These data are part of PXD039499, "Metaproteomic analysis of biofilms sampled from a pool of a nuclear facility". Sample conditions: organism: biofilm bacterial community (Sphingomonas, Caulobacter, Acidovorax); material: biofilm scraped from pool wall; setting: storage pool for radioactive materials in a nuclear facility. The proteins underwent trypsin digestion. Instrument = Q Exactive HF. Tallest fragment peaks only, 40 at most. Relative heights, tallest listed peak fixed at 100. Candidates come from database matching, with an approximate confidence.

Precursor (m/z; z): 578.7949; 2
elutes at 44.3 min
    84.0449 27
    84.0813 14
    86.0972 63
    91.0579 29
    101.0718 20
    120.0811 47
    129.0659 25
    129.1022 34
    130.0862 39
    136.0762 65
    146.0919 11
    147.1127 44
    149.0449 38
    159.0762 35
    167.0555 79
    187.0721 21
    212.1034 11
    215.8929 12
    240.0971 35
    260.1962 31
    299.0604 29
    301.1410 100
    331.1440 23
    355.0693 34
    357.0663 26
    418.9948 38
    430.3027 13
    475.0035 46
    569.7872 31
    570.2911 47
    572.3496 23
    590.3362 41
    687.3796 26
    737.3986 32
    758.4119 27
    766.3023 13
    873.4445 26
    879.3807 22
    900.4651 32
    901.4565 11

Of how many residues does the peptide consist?
The peptide is 9 residues long.

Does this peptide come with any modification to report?
Yes, report carbamidomethylation on C5.

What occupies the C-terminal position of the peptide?
Lysine, symbol K.

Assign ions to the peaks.
y1 +K: 147.1127
y2 +L: 260.1962
y4 +GI: 430.3027
y5 +C[+57.0215]: 590.3362
y6 +F: 737.3986
y7 +Y: 900.4651
y1-18: 129.1022
y1-17: 130.0862
b2-17: 240.0971
b6-18: 766.3023
b7-18: 879.3807
a1: 101.0718
prec-18^2+: 569.7872
internal C[+57.0215]GI: 331.1440
immonium Q-17: 84.0449
immonium K-17: 84.0813
immonium L/I: 86.0972
immonium F: 120.0811
immonium Y: 136.0762

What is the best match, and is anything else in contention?
QQYFC[+57.0215]GILK, probability 99%